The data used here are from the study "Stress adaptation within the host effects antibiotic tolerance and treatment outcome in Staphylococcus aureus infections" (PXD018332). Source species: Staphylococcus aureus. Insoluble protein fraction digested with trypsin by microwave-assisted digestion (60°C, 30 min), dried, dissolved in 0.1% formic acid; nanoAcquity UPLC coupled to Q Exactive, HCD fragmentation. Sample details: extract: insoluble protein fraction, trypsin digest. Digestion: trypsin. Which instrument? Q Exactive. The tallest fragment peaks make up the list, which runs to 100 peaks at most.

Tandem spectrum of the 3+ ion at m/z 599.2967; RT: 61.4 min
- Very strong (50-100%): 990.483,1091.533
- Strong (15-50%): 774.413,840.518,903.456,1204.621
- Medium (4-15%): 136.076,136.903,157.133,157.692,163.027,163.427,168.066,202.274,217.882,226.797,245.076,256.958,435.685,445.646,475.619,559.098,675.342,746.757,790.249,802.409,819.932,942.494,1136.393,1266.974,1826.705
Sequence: AIEDYLTSEVYHLDK
Match probability: 0.90
Other possibilities: none close
Modified residues: none
Calculated monoisotopic mass: 1794.8676 Da
Share of listed intensity explained: 56%
Bonds covered: 6 of 14
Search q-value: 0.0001
Protein: Phosphoglucomutase (pgcA, Q99RE2)
Location: 480-494
Organism: Staphylococcus aureus
Precursor neutral mass: 1794.868 Da
Residues whose order the peaks leave open: A1-Y5, Y11-K15
Labelled peaks: imm(Y) 136.076, a2 157.133, internal-ED 245.076, y5 675.342, y6 774.413, y7 903.456, y8 990.483, y9 1091.533, y10 1204.621